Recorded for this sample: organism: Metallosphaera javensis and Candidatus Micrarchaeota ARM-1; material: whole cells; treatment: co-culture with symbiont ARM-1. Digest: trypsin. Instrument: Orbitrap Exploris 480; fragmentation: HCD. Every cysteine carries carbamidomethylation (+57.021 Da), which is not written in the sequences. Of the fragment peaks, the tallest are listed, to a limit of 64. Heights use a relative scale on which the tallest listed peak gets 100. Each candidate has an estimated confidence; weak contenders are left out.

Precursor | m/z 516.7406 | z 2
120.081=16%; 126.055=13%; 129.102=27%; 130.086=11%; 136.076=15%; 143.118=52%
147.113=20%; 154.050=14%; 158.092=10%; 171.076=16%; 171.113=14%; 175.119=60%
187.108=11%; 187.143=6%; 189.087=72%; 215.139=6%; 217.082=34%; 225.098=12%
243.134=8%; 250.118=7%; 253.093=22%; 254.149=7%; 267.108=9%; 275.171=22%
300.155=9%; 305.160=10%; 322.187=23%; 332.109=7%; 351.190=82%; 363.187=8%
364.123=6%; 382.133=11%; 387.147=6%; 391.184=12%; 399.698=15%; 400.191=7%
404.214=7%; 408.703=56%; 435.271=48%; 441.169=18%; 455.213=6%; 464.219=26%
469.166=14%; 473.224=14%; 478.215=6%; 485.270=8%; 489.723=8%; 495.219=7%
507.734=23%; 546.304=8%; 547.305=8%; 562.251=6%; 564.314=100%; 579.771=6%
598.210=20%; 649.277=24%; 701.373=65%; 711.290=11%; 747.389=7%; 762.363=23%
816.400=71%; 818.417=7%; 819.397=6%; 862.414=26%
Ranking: {"SEDHELFR": "confident, 99%"}
Theoretical neutral mass: 1031.4672 Da | Precursor mass error: -0.6 ppm | Backbone bonds with an ion: 7 of 7 | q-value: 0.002 | Specificity: one end was not made by the enzyme | Stretches of unproven order: none
Fragment annotation: 564.314 y4; 351.190 y5++; 189.087 a2; 816.400 y6; 701.373 y5; 175.119 y1; 408.703 y6++; 435.271 y3; 217.082 b2; 464.219 y7-H2O++; 507.734 parent-H2O++; 322.187 y2; 253.093 internal-DH; 598.210 b5; 441.169 a4; 120.081 immonium F; 399.698 y6-H2O++; 473.224 y7++; 469.166 b4; 225.098 internal-DH-CO; 711.290 b6; 382.133 internal-EDH; 158.092 y1-NH3; 305.160 y2-NH3; 267.108 internal-HE; 243.134 internal-EL; 546.304 y4-H2O; 495.219 internal-DHEL; 400.191 y6-NH3++; 332.109 b3; 215.139 internal-EL-CO; 364.123 internal-EDH-H2O